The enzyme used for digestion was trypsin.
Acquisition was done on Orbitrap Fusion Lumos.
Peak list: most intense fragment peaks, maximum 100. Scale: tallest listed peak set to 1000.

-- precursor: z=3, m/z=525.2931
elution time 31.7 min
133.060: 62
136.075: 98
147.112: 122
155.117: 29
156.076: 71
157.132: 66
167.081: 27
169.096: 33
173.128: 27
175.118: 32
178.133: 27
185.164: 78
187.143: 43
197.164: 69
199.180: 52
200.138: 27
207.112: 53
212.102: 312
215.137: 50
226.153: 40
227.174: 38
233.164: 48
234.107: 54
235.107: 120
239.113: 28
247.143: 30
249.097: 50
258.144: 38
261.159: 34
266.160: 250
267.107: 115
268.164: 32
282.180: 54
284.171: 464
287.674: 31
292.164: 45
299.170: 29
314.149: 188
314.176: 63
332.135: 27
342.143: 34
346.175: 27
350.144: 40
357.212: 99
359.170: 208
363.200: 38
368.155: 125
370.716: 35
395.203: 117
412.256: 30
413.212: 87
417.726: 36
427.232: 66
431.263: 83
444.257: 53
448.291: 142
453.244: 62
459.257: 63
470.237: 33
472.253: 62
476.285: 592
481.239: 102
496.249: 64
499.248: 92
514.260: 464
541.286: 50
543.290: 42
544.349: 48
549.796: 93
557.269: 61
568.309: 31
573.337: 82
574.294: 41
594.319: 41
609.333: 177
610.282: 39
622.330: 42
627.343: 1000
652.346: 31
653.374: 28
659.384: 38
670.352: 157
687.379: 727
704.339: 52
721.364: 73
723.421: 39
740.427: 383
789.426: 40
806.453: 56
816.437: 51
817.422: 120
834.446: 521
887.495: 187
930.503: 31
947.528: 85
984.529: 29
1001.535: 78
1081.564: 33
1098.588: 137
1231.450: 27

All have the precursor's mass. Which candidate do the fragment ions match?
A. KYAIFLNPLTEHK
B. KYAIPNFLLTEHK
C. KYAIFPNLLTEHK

Option B, KYAIPNFLLTEHK. The number of matched b and y ions is 13 for A, 21 for B and 17 for C.

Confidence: confident, 99%
Explained peaks: {"147.112": "y1+", "284.171": "y2+", "413.212": "y3+", "207.112": "y3++", "514.260": "y4+", "627.343": "y5+", "314.176": "y5++", "740.427": "y6+", "370.716": "y6++", "887.495": "y7+", "1001.535": "y8+", "1098.588": "y9+", "549.796": "y9++", "292.164": "b2+", "363.200": "b3+", "476.285": "b4+", "573.337": "b5+", "687.379": "b6+", "834.446": "b7+", "417.726": "b7++", "947.528": "b8+", "266.160": "y2-H2O+", "395.203": "y3-H2O+", "496.249": "y4-H2O+", "609.333": "y5-H2O+", "1081.564": "y9-NH3+", "541.286": "y9-NH3++", "346.175": "b3-NH3+", "459.257": "b4-NH3+", "670.352": "b6-NH3+", "816.437": "b7-H2O+", "817.422": "b7-NH3+", "930.503": "b8-NH3+", "448.291": "a4+", "659.384": "a6+", "806.453": "a7+", "187.143": "internal LT-CO", "199.180": "internal LL-CO", "212.102": "internal PN", "215.137": "internal LT", "227.174": "internal LL", "233.164": "internal FL-CO", "235.107": "internal YA", "239.113": "internal EH-CO", "249.097": "internal EH-H2O", "261.159": "internal FL", "267.107": "internal EH", "282.180": "internal AIP", "350.144": "internal TEH-H2O", "359.170": "internal PNF", "368.155": "internal TEH", "472.253": "internal IPNF", "481.239": "internal LTEH", "136.075": "imm. Y"}